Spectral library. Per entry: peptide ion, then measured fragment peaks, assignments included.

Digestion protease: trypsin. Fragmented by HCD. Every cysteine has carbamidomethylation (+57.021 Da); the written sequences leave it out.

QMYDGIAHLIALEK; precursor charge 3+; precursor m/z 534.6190
119.05 53
129.10 248 y1-H2O
130.09 268 y1-NH3
136.08 999 Y immonium
143.12 56
147.11 294 y1
167.08 777
181.11 51 int(AH-CO)
184.11 176
185.13 63 int(IA)
209.10 105 int(AH)
214.10 145
215.09 83
232.11 84 a2
233.09 60
240.13 97
242.10 107 b2-H2O
243.08 50 b2-NH3
251.10 66 int(YD-CO)
251.15 86 int(HL)
258.14 259 y2-H2O
267.12 59
276.16 175 y2
279.10 145 int(YD)
286.14 80 int(DGI)
298.21 99 int(LIA)
322.19 119 int(IAH)
336.12 164 int(YDG)
364.23 49 int(HLI)
389.24 112 y3
412.26 198 y7 2+
421.21 50
435.27 108 int(IAHL)
435.70 59
447.77 182 y8 2+
449.70 343 b8-H2O 2+
460.28 210 y4
494.24 63
506.24 200 b9-H2O 2+
506.31 69
520.19 96 b4-H2O
528.61 158 parent-H2O 3+
532.83 273 y10 2+
548.36 48
562.78 93 b10-H2O 2+
573.36 274 y5
577.21 147 b5-H2O
590.34 230 y11 2+
598.30 175 b11-H2O 2+
607.32 73
619.39 54
657.30 50
662.29 56
671.87 143 y12 2+
677.40 55
686.45 283 y6
690.29 137 b6-H2O
720.40 60
761.33 287 b7-H2O
770.38 54
791.44 64
823.50 206 y7
894.54 225 y8
954.51 58
Est. probability: 99%

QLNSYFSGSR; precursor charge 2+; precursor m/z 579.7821
83.06 129
84.05 378 Q-NH3 immonium
84.08 275
86.10 999 L/I immonium
87.06 910 N immonium
101.07 385 a1
102.06 156
110.07 273
120.08 186 F immonium
129.07 329
129.10 468
130.09 182
133.06 255
136.08 410 Y immonium
141.07 129
147.11 298
155.08 169
159.08 116
159.09 119
169.13 149
173.13 135
175.12 294 y1
183.15 163
196.14 588
197.13 617
198.09 231
199.18 140
200.10 111
201.12 108
214.16 719 a2
224.14 269 b2-H2O
225.12 195 b2-NH3
242.15 146 b2
243.11 991
253.09 176
287.17 168
311.17 117
319.17 146 y3
328.20 180 a3
339.16 187 b3-NH3
356.20 146 b3
399.24 154
406.20 504 y4
408.19 215
422.23 185
426.20 180 b4-NH3
462.22 116
467.23 198
470.20 113
553.27 802 y5
562.26 148
570.78 540 parent-H2O 2+
656.27 137
671.38 129
700.41 210
705.32 115
716.34 447 y6
797.46 330
802.37 683
803.37 791 y7
843.44 248
900.39 134 y8-NH3
917.41 822 y8
1030.50 126 y9
Est. probability: 99%